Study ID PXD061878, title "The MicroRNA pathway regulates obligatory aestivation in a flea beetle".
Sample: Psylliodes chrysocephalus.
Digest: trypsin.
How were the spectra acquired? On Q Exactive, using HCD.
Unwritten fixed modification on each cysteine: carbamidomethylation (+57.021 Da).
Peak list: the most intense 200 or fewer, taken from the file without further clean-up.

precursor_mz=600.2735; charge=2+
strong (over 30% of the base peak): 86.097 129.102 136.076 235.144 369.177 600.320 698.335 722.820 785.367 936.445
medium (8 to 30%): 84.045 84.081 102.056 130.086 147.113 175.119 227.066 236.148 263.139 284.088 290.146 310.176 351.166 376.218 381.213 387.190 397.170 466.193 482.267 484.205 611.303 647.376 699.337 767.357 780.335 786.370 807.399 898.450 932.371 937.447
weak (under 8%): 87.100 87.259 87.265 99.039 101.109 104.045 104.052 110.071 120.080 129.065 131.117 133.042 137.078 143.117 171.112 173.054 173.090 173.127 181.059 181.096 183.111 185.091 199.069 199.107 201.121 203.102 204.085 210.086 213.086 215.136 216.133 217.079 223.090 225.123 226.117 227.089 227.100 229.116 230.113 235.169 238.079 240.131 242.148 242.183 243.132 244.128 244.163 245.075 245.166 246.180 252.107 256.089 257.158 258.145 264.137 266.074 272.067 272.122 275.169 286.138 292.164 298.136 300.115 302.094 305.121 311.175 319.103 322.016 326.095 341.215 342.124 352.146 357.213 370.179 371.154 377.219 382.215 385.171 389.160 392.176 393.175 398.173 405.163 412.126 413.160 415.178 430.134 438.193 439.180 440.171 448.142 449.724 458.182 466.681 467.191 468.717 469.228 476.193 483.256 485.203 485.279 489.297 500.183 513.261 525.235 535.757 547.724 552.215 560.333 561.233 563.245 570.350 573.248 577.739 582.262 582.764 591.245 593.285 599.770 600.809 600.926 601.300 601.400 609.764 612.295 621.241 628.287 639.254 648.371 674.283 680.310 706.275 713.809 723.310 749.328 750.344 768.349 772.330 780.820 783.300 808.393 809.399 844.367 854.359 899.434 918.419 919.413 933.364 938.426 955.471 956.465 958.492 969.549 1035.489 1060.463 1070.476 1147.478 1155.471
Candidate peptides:
  EN[Deamidated]GLSSETAYK - 99%
Formula: C50H78N12O22 | Calculated mass: 1198.5354 Da | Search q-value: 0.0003 | From protein: Uncharacterized protein (PSYICH_LOCUS68, A0A9P0CEG4) | Position in protein: 184-194 | Organism: Psylliodes chrysocephalus | Observed mass: 1198.532 Da
Fragment matches: y7 785.367, immonium L/I 86.097, immonium Y 136.076, y1-H2O 129.102, y6 698.335, y2 310.176, y7 iso1 786.370, y1 147.113, b3-H2O 284.088, b5-H2O 484.205, y3 381.213, y6 iso1 699.337, y5 611.303, a4 387.190, y1-NH3 130.086, b4-H2O 397.170, a1 102.056, immonium E-H2O 84.045, b2-H2O 227.066, y8 898.450, immonium K-NH3 84.081, y7-H2O 767.357, internal-GLS 258.145, y9 955.471, internal-LS 201.121, b3 302.094, internal-GL-CO 143.117, y9 iso1 956.465, internal-LS-H2O 183.111, immonium Y iso1 137.078, internal-N[Deamidated]G 173.054, internal-N[Deamidated]GL 286.138, internal-LS-CO 173.127, y2-H2O 292.164, b4 415.178, immonium L/I iso1 87.100, b5-H2O iso1 485.203, internal-GL 171.112, b2 245.075, internal-TA 173.090, y8++ 449.724, internal-SSET 405.163, y3 iso1 382.215, b4-H2O iso1 398.173, a2 217.079, y10++ 535.757, immonium K 101.109